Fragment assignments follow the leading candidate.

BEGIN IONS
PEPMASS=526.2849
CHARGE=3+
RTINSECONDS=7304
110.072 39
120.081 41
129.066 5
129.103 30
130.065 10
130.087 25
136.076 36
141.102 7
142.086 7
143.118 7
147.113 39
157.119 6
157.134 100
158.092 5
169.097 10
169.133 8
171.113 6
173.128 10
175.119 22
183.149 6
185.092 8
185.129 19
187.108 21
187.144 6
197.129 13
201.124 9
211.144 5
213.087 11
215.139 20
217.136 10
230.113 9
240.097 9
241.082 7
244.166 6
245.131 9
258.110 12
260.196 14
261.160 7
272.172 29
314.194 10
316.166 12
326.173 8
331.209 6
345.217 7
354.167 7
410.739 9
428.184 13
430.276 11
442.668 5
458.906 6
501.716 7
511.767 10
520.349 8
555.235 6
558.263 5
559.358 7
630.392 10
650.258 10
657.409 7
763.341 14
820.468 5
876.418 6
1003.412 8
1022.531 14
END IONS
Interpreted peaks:
147.113,y1
260.196,y2
187.144,y3(2+)
520.349,y4
657.409,y5
820.468,y6
410.739,y6(2+)
1022.531,y8
511.767,y8(2+)
185.129,b2
129.103,y1-H2O
130.087,y1-NH3
157.134,a2
173.128,internal IS-CO
201.124,internal IS
230.113,internal QE-CO
240.097,internal QE-H2O
258.110,internal QE
261.160,internal FL
110.072,immonium H
120.081,immonium F
136.076,immonium Y
Suggested sequence: AIQEISDYHFLIK
Estimated confidence: 0.99
Modifications: none; Calculated monoisotopic mass: 1575.8297 Da; Explained intensity: 53%; Cleavages seen: 8 of 12; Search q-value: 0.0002; Protein: UDP-glucuronosyltransferase (ugt-49, Q17399); Protein positions: 314-326; Order not shown by the fragments: A1-I2, Q3-I5, S6-D7

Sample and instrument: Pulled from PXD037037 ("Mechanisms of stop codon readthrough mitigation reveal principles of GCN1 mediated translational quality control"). Organisms in this study: Caenorhabditis elegans and Homo sapiens. The peptides come from proteins digested with trypsin. Fragmentation: HCD; instrument: Q Exactive HF.